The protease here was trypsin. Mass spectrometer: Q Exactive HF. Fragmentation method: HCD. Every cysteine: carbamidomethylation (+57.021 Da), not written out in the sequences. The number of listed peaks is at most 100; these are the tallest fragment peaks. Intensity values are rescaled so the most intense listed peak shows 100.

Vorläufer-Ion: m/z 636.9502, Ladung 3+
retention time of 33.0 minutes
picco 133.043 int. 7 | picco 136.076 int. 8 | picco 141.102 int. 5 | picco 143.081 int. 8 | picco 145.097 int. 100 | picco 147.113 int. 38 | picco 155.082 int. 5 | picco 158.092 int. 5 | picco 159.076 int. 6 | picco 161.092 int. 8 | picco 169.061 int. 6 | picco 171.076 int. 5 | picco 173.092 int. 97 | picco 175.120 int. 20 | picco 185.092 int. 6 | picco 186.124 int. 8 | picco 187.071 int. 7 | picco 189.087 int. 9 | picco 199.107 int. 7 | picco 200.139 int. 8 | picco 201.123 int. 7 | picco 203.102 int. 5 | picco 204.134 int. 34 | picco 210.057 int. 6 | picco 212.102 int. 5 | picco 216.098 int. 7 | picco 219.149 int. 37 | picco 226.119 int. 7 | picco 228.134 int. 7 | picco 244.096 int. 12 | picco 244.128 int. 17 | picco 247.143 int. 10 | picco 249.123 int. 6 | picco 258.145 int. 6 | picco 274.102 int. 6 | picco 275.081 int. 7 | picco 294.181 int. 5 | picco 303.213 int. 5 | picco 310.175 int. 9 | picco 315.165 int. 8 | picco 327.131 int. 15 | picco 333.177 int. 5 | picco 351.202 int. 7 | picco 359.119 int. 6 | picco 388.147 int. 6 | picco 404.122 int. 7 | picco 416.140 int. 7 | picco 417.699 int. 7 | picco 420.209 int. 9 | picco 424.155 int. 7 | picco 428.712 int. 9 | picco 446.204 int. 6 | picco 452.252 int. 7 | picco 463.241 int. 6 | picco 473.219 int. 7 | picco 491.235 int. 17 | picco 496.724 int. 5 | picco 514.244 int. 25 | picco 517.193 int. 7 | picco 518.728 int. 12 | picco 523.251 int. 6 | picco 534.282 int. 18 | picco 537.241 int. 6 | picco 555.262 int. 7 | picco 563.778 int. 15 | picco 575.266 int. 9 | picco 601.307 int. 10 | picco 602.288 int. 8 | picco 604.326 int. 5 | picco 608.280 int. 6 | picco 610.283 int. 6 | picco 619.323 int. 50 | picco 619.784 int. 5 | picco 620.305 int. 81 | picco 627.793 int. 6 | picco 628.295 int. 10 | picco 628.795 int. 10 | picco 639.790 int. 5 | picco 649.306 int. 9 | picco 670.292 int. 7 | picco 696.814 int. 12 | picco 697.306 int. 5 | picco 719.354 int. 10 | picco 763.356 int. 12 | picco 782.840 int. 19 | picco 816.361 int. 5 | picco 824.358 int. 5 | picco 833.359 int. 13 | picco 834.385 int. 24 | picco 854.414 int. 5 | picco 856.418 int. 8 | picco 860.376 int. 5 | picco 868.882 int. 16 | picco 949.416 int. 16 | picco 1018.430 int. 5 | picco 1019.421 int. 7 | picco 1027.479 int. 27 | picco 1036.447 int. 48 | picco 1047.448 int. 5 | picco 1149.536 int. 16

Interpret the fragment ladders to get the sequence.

The precursor sits at m/z 636.9502 with charge 3+, so the neutral mass is 1907.829 Da.

y series read C-terminus first; origin at water plus a proton (19.018):
y1 147.113: +128.095 = K
y2 303.213: +156.100 = R
y3 463.241: +160.028 = C(+57.02)
y4 534.282: +71.041 = A
y5 649.306: +115.024 = D
y6 763.356: +114.050 = N
y7 834.385: +71.029 = A
y8 949.416: +115.031 = D
y9 1036.447: +87.031 = S
y10 1149.536: +113.089 = L/I
MH+ - last y ion: 759.30 = residues not identified by this step

b series, read from the N-terminus, beginning at a proton (1.007):
b2 173.092: +172.085 = a gap that may be A + T (this step gives no order)
b3 244.128: +71.036 = A

b 244.128 plus y 1149.536 differs from the neutral mass plus two protons by 516.18 = residues not identified by this step

Combined: [172.085 Da]A[516.18 Da]LSDANDACRK. These steps give only the mass of each gap. L stands for leucine or isoleucine, which have the same mass.

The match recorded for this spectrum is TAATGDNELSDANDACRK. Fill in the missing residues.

TA weighs 172.085, for the gap of 172.085.
TGDNE weighs 516.182, for the gap of 516.18.
Peptide mass: 1907.828 Da (calculated).

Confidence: 0.99
Ion assignments:
ion	m/z
y1	147.113
y2	303.213
y3	463.241
y4	534.282
y5	649.306
y6	763.356
y7	834.385
y7++	417.699
y8	949.416
y9	1036.447
y9++	518.728
y10	1149.536
y10++	575.266
y11++	639.790
y12++	696.814
y14++	782.840
y15++	833.359
y16++	868.882
b2	173.092
b3	244.128
y9-H2O	1018.430
y9-NH3	1019.421
y15-H2O++	824.358
y16-NH3++	860.376
b2-H2O	155.082
b3-H2O	226.119
a2	145.097
internal AA	143.081
internal TG	159.076
internal DA	187.071
internal LS	201.123
internal TGD	274.102
internal DNE	359.119
internal TGDN	388.147
internal GDNE	416.140
immonium C(cam)	133.043
Likely interfering peptide: FVGNHDIASEGK, 2+, precursor 637.31. Ions: y2 204.134, b2 247.143, y3 333.177, y4 420.209, y6 604.326, b6 670.292, y7 719.354, b8 854.414, y8 856.418, y10 1027.479